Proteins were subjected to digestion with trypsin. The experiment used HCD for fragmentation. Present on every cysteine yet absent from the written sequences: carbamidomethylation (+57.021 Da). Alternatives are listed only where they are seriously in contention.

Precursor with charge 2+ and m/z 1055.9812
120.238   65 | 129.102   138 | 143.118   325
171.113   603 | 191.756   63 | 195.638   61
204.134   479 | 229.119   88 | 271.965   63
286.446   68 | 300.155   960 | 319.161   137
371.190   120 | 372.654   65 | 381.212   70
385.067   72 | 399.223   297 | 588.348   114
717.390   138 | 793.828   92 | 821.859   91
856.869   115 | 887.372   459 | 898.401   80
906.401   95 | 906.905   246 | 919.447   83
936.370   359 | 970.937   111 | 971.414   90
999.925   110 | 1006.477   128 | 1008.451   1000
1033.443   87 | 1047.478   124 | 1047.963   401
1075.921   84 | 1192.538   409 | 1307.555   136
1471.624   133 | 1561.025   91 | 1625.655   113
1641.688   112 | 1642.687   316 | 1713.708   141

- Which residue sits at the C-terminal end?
  Lysine, symbol K.

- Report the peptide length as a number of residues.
  Residues: 20.

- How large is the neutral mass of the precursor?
  Result 2109.948 Da; calc: (m/z − 1.00728) × 2.

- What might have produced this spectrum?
  - AVEVAGNYDGESSDELRN[Deamidated]GK | 0.99

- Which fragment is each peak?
  * 129.102 = y1-H2O
* 143.118 = a2
* 171.113 = b2
* 204.134 = y2
* 229.119 = internal VE
* 300.155 = b3
* 319.161 = y3
* 381.212 = b4-H2O
* 399.223 = b4
* 588.348 = y5
* 717.390 = y6
* 856.869 = y16^2
* 906.401 = y17^2
* 919.447 = y8
* 970.937 = y18^2
* 1006.477 = y9
* 1047.478 = precursor-NH3^2
* 1192.538 = y11
* 1307.555 = y12
* 1641.688 = y15

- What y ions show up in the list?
  y2, y3, y5, y6, y8, y9, y11, y12, y15, y16, y17 and y18.

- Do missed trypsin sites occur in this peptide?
  The missed-cleavage count is 1, with no cut after R17.